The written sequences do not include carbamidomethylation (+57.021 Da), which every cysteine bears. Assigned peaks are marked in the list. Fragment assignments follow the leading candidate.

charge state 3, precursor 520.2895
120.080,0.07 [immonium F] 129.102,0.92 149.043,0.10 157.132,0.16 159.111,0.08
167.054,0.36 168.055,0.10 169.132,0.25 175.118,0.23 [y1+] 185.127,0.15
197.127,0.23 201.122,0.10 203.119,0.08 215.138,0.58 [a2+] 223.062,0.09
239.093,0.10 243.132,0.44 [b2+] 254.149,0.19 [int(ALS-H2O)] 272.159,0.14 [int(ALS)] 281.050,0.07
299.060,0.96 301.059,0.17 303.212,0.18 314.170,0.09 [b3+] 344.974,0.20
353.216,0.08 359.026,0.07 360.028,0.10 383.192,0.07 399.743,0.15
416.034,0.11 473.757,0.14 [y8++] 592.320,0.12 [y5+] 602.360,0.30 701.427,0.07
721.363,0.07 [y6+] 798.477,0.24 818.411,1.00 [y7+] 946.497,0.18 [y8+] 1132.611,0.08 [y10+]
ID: LEALSVKPEFAAQR (99%)
Modifications: none
Elemental formula: C70H115N19O21
Monoisotopic mass: 1557.8515 Da
Precursor error: -3.1 ppm
Intensity explained: 38%
Bond coverage: 8 of 13
Taxon: Nitrospira moscoviensis
Precursor neutral mass: 1557.847 Da
Order taken from the database: L1-E2, S5-V6, F10-Q13

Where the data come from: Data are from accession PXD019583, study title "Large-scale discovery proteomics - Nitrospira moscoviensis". This sample is of Nitrospira moscoviensis origin. Enzyme: trypsin. Data were collected on Q Exactive.